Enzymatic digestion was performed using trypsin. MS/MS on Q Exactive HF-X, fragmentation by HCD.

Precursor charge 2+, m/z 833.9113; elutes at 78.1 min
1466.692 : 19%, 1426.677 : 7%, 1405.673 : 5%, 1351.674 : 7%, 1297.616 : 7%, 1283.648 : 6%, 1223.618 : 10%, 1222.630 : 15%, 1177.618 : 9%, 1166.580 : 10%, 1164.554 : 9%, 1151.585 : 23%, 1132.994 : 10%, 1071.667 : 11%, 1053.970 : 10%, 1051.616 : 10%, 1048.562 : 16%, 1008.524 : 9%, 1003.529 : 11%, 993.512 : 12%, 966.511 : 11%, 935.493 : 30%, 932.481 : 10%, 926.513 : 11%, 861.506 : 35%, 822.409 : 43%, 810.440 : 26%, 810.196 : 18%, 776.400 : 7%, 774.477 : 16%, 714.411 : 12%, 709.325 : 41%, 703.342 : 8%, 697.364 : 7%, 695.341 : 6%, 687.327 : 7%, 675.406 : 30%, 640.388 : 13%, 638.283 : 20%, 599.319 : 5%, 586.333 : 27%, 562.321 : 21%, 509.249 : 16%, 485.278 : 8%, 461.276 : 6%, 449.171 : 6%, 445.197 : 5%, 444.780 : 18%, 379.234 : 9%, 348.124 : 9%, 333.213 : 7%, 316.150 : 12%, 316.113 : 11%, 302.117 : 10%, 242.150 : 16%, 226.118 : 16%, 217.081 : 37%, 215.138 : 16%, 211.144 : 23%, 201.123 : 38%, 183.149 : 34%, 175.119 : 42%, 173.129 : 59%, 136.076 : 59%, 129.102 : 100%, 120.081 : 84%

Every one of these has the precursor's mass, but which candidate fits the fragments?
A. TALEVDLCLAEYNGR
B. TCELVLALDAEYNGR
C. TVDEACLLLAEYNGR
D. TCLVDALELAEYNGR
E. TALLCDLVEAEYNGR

The peptide is TVDEACLLLAEYNGR (C). The number of matched b and y ions is 5 for A, 4 for B, 13 for C, 5 for D and 4 for E.

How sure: 99%
Marked peaks: 136.076 -> immonium Y, 173.129 -> a2, 175.119 -> y1, 201.123 -> b2, 316.113 -> int DEA, 316.150 -> b3, 445.197 -> b4, 509.249 -> y4, 638.283 -> y5, 709.325 -> y6, 822.409 -> y7, 935.493 -> y8, 1151.585 -> y10, 1222.630 -> y11, 1351.674 -> y12, 1466.692 -> y13